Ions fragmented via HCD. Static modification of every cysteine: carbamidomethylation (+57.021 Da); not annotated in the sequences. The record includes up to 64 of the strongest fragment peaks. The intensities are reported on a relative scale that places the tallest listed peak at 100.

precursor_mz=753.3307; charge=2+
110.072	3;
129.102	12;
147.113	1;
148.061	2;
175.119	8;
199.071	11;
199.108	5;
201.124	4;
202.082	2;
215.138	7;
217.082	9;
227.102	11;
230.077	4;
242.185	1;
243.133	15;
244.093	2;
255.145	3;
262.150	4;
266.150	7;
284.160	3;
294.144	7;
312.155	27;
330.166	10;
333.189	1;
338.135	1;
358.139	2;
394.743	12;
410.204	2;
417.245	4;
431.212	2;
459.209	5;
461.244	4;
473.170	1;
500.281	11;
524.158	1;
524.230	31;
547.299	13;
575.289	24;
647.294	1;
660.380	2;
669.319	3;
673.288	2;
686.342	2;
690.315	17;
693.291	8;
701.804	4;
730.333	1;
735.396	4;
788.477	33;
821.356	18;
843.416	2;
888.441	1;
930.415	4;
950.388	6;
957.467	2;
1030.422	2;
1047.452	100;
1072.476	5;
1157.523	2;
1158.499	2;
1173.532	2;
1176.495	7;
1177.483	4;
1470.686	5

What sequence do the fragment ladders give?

The uncharged mass of the precursor at m/z 753.3307 (2+) is 1504.647 Da.

y ions in order from the C-terminus, measured from water plus a proton (19.018):
y1 175.119: +156.101 = R
y2 262.150: +87.031 = S
y3 333.189: +71.039 = A
y4 461.244: +128.055 = Q
y5 575.289: +114.045 = N
y6 690.315: +115.026 = a mass that would fit D
y7 821.356: +131.041 = M
y9 1047.452: +226.096 = tentatively E + P, order unknown
y10 1176.495: +129.043 = E
Between the last y ion and the whole peptide (MH+): 329.16 = an unresolved gap

b-ion ladder, read starting at the N-terminus, from a single proton (1.007):
b2 217.082: +216.075 = tentatively D + T, or E + S, order unknown
b3 330.166: +113.084 = L/I
b4 459.209: +129.043 = E

Result: <216.075>LE<226.096>M<115.026>NQASR, incomplete where a mass is shown. Leu and Ile weigh the same, so both are written L.

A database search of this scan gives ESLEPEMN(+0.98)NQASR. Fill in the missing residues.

ES weighs 216.075, for the gap of 216.075.
PE weighs 226.095, for the gap of 226.096.
N(+0.98) weighs 115.027, for the gap of 115.026.
Peptide mass: 1504.646 Da (calculated).

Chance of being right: 0.98
Annotated peaks: 175.119 -> y1+, 262.150 -> y2+, 333.189 -> y3+, 461.244 -> y4+, 575.289 -> y5+, 690.315 -> y6+, 821.356 -> y7+, 1047.452 -> y9+, 524.230 -> y9++, 1176.495 -> y10+, 217.082 -> b2+, 330.166 -> b3+, 459.209 -> b4+, 673.288 -> y6-NH3+, 1030.422 -> y9-NH3+, 199.071 -> b2-H2O+, 312.155 -> b3-H2O+, 431.212 -> a4+, 199.108 -> int(EP-CO), 201.124 -> int(SL), 202.082 -> int(N(+0.98)N-CO), 215.138 -> int(LE-CO), 227.102 -> int(EP), 230.077 -> int(N(+0.98)N), 243.133 -> int(LE), 358.139 -> int(N(+0.98)NQ), 473.170 -> int(PEMN(+0.98))